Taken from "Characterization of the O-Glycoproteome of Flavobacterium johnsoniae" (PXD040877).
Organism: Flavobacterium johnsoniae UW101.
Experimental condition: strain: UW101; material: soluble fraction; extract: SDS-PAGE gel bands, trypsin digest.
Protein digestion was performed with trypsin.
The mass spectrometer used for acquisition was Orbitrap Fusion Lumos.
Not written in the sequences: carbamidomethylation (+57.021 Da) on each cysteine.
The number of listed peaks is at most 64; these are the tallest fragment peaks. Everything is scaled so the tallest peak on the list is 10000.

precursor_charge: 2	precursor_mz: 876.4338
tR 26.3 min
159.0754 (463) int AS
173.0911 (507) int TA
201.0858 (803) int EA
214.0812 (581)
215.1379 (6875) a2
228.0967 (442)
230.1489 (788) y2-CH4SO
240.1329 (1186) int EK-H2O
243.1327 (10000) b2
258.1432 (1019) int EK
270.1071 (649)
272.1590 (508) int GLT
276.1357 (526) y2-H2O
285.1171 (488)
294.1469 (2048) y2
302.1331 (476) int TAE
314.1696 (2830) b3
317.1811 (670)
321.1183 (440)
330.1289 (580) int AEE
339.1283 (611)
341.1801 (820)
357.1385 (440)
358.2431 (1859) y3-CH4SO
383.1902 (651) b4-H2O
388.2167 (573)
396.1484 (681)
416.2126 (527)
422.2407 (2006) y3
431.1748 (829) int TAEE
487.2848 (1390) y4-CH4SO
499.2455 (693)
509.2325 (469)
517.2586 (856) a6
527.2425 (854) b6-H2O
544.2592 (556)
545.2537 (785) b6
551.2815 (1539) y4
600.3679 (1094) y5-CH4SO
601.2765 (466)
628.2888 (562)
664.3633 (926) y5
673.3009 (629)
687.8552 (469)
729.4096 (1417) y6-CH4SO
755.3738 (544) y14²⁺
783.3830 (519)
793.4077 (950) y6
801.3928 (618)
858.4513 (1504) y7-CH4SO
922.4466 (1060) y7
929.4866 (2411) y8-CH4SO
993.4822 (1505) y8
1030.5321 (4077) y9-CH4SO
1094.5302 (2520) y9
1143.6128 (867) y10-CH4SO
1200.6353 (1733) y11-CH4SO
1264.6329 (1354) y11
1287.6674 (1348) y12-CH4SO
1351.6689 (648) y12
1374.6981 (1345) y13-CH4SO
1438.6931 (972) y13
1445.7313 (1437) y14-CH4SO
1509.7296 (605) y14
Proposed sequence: IEASSGLTAEEIEKM(+15.99)K - high, 99%
Chemical formula: C73H126N18O29S | Explained intensity: 85% | Taxon: Flavobacterium johnsoniae